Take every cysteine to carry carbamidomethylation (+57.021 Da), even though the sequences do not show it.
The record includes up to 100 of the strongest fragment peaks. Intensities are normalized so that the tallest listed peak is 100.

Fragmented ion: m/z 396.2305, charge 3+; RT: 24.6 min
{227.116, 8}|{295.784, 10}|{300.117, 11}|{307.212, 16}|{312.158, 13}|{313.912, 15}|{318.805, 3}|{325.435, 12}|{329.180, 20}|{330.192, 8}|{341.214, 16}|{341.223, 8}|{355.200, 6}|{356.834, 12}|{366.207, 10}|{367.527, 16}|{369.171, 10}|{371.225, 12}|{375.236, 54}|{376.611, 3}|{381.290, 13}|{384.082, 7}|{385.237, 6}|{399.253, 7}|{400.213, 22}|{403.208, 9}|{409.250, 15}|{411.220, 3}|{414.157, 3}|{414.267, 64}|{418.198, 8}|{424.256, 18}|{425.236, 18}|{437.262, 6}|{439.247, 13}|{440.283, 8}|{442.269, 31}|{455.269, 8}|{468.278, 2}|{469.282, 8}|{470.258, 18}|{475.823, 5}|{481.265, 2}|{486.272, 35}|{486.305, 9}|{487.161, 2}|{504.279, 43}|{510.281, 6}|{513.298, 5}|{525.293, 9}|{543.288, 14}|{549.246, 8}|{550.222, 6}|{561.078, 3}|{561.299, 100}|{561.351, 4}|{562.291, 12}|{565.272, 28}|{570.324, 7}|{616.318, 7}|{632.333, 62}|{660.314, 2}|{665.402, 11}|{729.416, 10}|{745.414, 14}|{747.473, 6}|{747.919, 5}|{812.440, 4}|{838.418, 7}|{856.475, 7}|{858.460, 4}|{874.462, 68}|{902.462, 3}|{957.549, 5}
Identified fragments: 375.236 [y3], 504.279 [y4], 561.299 [y5], 632.333 [y6], 745.414 [y7], 874.462 [y8], 442.269 [b4], 812.440 [b8], 486.272 [y4-H2O], 543.288 [y5-H2O], 424.256 [b4-H2O], 425.236 [b4-NH3], 665.402 [b7-H2O], 329.180 [int. AKE]
First choice: IAKELAGELSR
Probability correct: 0.99
Monoisotopic mass: 1185.6717 Da
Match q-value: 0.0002
Observed mass: 1185.670 Da

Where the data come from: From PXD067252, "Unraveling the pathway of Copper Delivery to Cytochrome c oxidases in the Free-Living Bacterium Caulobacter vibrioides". In terms of species, the sample is from Caulobacter vibrioides NA1000. Peptides were produced with trypsin as the protease. Analysis was carried out on timsTOF Pro.